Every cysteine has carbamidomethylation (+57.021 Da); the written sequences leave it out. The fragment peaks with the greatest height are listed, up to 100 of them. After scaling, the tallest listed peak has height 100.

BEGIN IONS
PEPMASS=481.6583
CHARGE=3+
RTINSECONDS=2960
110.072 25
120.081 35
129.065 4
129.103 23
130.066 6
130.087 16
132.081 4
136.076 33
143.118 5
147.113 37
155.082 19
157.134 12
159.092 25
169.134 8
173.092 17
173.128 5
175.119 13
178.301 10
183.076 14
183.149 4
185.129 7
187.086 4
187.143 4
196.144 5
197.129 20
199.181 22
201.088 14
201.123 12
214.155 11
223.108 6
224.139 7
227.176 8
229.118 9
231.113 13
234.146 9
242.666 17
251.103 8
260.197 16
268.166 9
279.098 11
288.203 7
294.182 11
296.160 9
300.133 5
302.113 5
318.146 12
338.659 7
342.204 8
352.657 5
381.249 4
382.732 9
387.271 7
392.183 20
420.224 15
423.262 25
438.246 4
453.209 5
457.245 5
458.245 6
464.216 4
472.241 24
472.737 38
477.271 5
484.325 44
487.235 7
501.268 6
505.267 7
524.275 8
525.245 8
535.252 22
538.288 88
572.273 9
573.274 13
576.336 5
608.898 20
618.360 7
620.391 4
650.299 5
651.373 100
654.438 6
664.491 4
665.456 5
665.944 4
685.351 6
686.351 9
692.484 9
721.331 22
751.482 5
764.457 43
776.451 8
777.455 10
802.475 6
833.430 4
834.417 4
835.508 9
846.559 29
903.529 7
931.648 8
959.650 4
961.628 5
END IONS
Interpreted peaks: no ion series assigned
Best hit: unknown
Measured neutral mass: 1441.953 Da

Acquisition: The digestion used trypsin. Instrument: Orbitrap Fusion Lumos, HCD.